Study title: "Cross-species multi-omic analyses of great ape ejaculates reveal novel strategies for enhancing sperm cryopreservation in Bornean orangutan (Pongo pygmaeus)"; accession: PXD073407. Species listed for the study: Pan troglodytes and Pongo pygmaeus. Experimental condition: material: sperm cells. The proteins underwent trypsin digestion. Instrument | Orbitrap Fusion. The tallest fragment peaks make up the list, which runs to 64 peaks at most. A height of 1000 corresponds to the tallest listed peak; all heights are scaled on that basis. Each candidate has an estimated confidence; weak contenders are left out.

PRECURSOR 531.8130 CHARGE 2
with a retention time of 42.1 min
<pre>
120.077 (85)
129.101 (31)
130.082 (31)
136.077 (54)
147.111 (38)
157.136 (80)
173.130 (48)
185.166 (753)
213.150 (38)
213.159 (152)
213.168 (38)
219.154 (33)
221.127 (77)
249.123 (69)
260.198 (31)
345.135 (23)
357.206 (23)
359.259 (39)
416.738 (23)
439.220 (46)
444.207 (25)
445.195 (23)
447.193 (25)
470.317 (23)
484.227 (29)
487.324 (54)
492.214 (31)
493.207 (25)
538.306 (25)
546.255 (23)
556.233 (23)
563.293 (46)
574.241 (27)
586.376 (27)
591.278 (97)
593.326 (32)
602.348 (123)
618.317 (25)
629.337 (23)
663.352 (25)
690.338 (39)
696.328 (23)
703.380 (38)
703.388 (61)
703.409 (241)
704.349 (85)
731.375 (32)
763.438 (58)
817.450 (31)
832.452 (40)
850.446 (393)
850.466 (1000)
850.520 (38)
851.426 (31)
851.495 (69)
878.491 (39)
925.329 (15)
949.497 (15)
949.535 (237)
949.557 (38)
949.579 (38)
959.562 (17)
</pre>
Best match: IVFTDQVLK (confidence 99%)
Molecular formula: C50H83N11O14
Ions assigned:
<pre>
120.077 (85) ?
129.101 (31) y1-H2O+
130.082 (31) ?
136.077 (54) ?
147.111 (38) y1+
157.136 (80) ?
173.130 (48) ?
185.166 (753) a2+
213.150 (38) ?
213.159 (152) b2+
213.168 (38) ?
219.154 (33) ?
221.127 (77) FT-CO internal
249.123 (69) FT internal
260.198 (31) y2+
345.135 (23) ?
357.206 (23) ?
359.259 (39) y3+
416.738 (23) y7-H2O++
439.220 (46) ?
444.207 (25) TDQV internal
445.195 (23) ?
447.193 (25) ?
470.317 (23) ?
484.227 (29) ?
487.324 (54) y4+
492.214 (31) ?
493.207 (25) ?
538.306 (25) ?
546.255 (23) ?
556.233 (23) ?
563.293 (46) ?
574.241 (27) ?
586.376 (27) ?
591.278 (97) ?
593.326 (32) ?
602.348 (123) y5+
618.317 (25) ?
629.337 (23) ?
663.352 (25) ?
690.338 (39) ?
696.328 (23) ?
703.380 (38) ?
703.388 (61) ?
703.409 (241) y6+
704.349 (85) b6+
731.375 (32) ?
763.438 (58) ?
817.450 (31) ?
832.452 (40) y7-H2O+
850.446 (393) ?
850.466 (1000) y7+
850.520 (38) ?
851.426 (31) ?
851.495 (69) ?
878.491 (39) ?
925.329 (15) ?
949.497 (15) ?
949.535 (237) y8+
949.557 (38) ?
949.579 (38) ?
959.562 (17) ?
</pre>